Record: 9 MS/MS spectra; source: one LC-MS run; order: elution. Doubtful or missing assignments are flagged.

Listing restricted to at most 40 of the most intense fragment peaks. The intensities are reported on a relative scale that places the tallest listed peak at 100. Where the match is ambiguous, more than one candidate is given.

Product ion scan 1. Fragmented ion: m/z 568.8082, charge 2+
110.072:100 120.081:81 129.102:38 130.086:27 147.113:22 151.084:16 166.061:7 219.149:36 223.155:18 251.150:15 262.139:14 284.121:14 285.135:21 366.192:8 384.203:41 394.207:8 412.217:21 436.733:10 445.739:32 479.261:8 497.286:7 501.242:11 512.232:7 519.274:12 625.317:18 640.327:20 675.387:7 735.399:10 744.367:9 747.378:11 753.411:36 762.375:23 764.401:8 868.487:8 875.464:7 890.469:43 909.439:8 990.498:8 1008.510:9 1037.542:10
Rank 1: VFHILDKDK and a sodium ion in place of a proton (+21.982 Da), position not fixed by the fragments (prob. 0.90)
Peak assignments:
147.11	y1
262.14	y2
640.33	y5
753.41	y6
890.47	y7
445.74	y7 2+
1037.54	y8
519.27	y8 2+
384.20	b3
497.29	b4
747.38	b6
990.50	b8
129.10	y1-H2O
130.09	y1-NH3
735.40	y6-H2O
436.73	y7-H2O 2+
366.19	b3-H2O
219.15	a2
223.16	internal HI-CO
251.15	internal HI
285.14	internal FH
501.24	internal HILD(+21.98)
110.07	imm. H
120.08	imm. F

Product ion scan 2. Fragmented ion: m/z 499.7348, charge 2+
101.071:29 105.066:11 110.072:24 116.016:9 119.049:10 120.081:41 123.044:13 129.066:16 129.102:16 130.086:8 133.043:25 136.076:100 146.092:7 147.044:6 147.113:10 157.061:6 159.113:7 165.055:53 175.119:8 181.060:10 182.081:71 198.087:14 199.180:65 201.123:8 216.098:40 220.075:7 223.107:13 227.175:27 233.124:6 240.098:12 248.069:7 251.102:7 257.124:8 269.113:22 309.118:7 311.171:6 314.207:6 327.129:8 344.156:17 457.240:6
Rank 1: LLSQQC(+57.02)SY (prob. 0.95)
Peak assignments:
182.08	y1
269.11	y2
227.18	b2
314.21	b3
251.10	y2-H2O
199.18	a2
344.16	internal SQQ
457.24	internal LSQQ
101.07	imm. Q
133.04	imm. C(cam)
136.08	imm. Y

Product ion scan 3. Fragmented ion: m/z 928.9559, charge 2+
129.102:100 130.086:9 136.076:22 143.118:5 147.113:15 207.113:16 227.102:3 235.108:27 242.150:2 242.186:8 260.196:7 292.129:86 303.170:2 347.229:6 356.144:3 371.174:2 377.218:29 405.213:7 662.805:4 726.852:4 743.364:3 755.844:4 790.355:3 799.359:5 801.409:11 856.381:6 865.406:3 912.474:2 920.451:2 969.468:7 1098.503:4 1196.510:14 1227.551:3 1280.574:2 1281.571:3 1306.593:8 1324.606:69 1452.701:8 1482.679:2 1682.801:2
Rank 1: YAGLKPEELPTC(+57.02)ESLK, carrying a sodium ion in place of a proton (+21.982 Da) at an undetermined site (prob. 0.90)
Peak assignments:
147.11	y1
260.20	y2
347.23	y3
856.38	y7
969.47	y8
1098.50	y9
1227.55	y10
1324.61	y11
662.81	y11 2+
1452.70	y12
726.85	y12 2+
235.11	b2
292.13	b3
405.21	b4
755.84	b13 2+
799.36	b14 2+
129.10	y1-H2O
130.09	y1-NH3
242.19	y2-H2O
1306.59	y11-H2O
790.36	b14-H2O 2+
207.11	a2
377.22	a4
920.45	precursor-NH3 2+
227.10	internal PE
242.15	internal AGL
356.14	internal PEE
136.08	imm. Y

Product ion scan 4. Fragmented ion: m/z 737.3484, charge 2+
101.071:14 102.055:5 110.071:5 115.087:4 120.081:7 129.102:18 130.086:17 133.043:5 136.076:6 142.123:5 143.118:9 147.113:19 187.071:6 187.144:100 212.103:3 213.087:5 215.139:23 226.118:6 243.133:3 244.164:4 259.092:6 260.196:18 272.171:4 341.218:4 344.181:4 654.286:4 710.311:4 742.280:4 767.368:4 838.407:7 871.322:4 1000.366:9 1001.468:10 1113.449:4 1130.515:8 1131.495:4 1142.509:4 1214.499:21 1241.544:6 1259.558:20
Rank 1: TIEEYAIC(+57.02)PDLK + a sodium ion in place of a proton (+21.982 Da) (site open) (prob. 0.90)
Peak assignments:
147.11	y1
260.20	y2
654.29	y5
767.37	y6
838.41	y7
1001.47	y8
1130.52	y9
1259.56	y10
215.14	b2
344.18	b3
1214.50	b10
129.10	y1-H2O
130.09	y1-NH3
1241.54	y10-H2O
187.14	a2
243.13	internal IE
259.09	internal EE
102.06	imm. E
133.04	imm. C(cam)
136.08	imm. Y

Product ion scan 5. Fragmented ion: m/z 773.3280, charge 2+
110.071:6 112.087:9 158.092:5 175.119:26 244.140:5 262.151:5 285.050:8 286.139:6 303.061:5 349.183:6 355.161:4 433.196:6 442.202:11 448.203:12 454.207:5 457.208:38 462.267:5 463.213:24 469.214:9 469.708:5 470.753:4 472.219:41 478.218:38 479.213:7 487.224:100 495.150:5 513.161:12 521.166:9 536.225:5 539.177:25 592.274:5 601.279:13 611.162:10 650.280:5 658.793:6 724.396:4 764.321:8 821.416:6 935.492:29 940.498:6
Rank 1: GGDDLDPNYVLSSR + a calcium ion in place of two protons (+37.947 Da) (site open) (prob. 0.90)
Peak assignments:
175.12	y1
262.15	y2
349.18	y3
462.27	y4
724.40	y6
935.49	y8
601.28	y10 2+
658.79	y11 2+
611.16	b6
158.09	y1-NH3
244.14	y2-H2O
821.42	y7-NH3
536.23	y9-NH3 2+
592.27	y10-H2O 2+
650.28	y11-NH3 2+
764.32	precursor-H2O 2+
112.09	imm. R-NH3

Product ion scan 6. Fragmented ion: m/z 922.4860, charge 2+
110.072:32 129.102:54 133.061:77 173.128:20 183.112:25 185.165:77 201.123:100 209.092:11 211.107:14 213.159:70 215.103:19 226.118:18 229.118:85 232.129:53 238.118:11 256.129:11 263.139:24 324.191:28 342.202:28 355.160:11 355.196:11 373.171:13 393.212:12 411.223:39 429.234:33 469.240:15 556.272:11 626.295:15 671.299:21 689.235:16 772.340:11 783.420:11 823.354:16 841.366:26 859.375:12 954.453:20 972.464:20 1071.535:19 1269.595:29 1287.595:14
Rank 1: EVLSPGTVNSDTSLVLVN (prob. 0.90)
Peak assignments:
133.06	y1
232.13	y2
229.12	b2
342.20	b3
429.23	b4
783.42	b8
1287.60	b13
215.10	y2-NH3
211.11	b2-H2O
324.19	b3-H2O
411.22	b4-H2O
1269.60	b13-H2O
201.12	a2
185.17	internal VL-CO
213.16	internal VL
238.12	internal PGT-H2O
256.13	internal PGT
355.20	internal LSPG
469.24	internal PGTVN
556.27	internal PGTVNS

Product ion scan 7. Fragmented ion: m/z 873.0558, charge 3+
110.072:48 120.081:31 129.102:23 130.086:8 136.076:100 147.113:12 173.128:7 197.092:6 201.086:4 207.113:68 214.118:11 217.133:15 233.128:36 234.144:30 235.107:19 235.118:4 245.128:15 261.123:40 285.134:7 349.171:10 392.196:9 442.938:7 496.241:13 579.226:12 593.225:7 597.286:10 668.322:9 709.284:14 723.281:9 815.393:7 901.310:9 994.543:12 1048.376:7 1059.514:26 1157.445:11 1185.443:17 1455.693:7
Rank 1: AYEDAAEEFHPYIPFFATFDSK with a sodium ion in place of a proton (+21.982 Da); the site is not settled (prob. 0.90)
Peak assignments:
147.11	y1
234.14	y2
349.17	y3
496.24	y4
597.29	y5
668.32	y6
815.39	y7
1059.51	y9
235.11	b2
901.31	b8
1048.38	b9
1185.44	b10
593.23	b10 2+
723.28	b12 2+
129.10	y1-H2O
130.09	y1-NH3
207.11	a2
1157.45	a10
201.09	internal AE
217.13	internal PF-CO
233.13	internal PY-CO
235.12	internal HP
245.13	internal PF
261.12	internal PY
285.13	internal FH
392.20	internal PFF
110.07	imm. H
120.08	imm. F
136.08	imm. Y

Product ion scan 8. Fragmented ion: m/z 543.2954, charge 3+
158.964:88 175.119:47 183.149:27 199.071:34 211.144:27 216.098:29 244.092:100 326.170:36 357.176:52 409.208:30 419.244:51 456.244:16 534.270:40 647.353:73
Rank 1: (+57.02)-GELVPLDTVLDMLR (prob. 0.75)
Peak assignments:
175.12	y1
419.24	y3
534.27	y4
647.35	y5
244.09	b2
357.18	b3
456.24	b4
216.10	a2
183.15	internal PL-CO
211.14	internal PL
326.17	internal PLD

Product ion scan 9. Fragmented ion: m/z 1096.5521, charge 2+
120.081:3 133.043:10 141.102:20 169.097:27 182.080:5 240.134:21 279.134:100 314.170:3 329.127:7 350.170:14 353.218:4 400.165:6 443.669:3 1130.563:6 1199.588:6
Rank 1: FGEGLLEAELASLC(+57.02)PAAIAPY (prob. 0.60)
Peak assignments:
182.08	y1
279.13	y2
350.17	y3
1130.56	b11
1199.59	b12-H2O
141.10	internal PA-CO
169.10	internal PA
240.13	internal PAA
314.17	internal LEA
329.13	internal C(+57.02)PA
353.22	internal PAAI
400.17	internal C(+57.02)PAA
120.08	imm. F
133.04	imm. C(cam)

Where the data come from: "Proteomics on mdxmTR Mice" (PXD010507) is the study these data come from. Organism: Mus musculus. Conditions of this sample: strain: mdxmTR; material: skeletal muscle. The sample was digested using trypsin. The mass spectrometer was Q Exactive.